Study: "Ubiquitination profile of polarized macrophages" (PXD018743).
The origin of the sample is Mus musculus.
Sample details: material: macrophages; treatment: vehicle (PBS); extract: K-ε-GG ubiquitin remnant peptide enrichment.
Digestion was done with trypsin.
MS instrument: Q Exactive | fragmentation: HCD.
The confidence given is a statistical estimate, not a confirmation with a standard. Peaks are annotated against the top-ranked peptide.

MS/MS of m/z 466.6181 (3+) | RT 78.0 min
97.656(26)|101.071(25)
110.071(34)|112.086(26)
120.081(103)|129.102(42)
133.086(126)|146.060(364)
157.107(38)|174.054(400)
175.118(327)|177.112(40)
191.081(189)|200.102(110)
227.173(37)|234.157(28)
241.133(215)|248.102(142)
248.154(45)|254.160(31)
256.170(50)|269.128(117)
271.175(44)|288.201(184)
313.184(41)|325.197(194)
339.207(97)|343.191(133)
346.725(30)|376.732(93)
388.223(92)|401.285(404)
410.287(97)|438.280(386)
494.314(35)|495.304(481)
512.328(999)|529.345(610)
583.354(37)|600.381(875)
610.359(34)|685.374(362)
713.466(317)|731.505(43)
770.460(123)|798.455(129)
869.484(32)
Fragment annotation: 175.12 = y1+ +R, 288.20 = y2+ +L, 401.29 = y3+ +L, 529.35 = y4+ +Q, 600.38 = y5+ +A, 713.47 = y6+ +L, 254.16 = b2+ +RP, 325.20 = b3+ +A, 438.28 = b4+ +L, 495.30 = b5+ +G, 248.15 = b5++, 685.37 = b6+ +W[Trp->Kynurenin], 343.19 = b6++, 798.46 = b7+ +L, 157.11 = y1-H2O+, 271.18 = y2-NH3+, 583.35 = y5-NH3+, 410.29 = a4+, 770.46 = a7+, 200.10 = internal AQ, 227.17 = internal LL, 248.10 = internal GW[Trp->Kynurenin], 313.18 = internal LAQ, 101.07 = imm Q, 112.09 = imm R-NH3
What it could be:
  RPALGW[Trp->Kynurenin]LAQLLR (high)
PTMs: oxidation to kynurenine on W6; Elemental formula: C64H108N20O15; Calculated monoisotopic mass: 1396.8303 Da; Precursor mass error: +1.5 ppm; Share of listed intensity explained: 62%; Cleavages seen: 10 of 11; Order not shown by the fragments: R1-P2